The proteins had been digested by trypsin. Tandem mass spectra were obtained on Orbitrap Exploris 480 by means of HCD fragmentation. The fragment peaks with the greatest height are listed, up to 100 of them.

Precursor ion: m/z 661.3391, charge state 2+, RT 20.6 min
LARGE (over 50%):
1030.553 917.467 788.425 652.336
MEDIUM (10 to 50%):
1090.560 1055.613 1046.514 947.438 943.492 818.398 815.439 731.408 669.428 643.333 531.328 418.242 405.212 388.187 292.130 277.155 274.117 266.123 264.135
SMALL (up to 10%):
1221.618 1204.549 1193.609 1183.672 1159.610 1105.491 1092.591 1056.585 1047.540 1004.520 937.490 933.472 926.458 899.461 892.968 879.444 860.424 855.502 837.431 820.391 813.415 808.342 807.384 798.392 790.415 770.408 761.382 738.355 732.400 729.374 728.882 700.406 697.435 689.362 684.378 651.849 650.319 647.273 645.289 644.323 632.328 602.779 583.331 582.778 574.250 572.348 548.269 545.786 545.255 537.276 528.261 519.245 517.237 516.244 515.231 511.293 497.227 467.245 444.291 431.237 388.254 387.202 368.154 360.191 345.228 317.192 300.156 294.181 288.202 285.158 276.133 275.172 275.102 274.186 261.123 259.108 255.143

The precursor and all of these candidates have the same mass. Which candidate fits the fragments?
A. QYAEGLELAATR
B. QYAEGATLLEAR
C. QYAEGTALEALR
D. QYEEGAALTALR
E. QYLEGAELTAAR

Answer: E, QYLEGAELTAAR.

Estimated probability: 99%
Explained peaks: 317.192 = y3; 418.242 = y4; 531.328 = y5; 731.408 = y7; 788.425 = y8; 917.467 = y9; 1030.553 = y10; 1193.609 = y11; 292.130 = b2; 405.212 = b3; 643.333 = y6-NH3; 770.408 = y8-H2O; 899.461 = y9-H2O; 274.117 = b2-H2O; 275.102 = b2-NH3; 387.202 = b3-H2O; 388.187 = b3-NH3; 516.244 = b4-H2O; 517.237 = b4-NH3; 574.250 = b5-NH3; 645.289 = b6-NH3; 264.135 = a2; 652.336 = prec-H2O²⁺; 277.155 = internal YL; 300.156 = internal LEG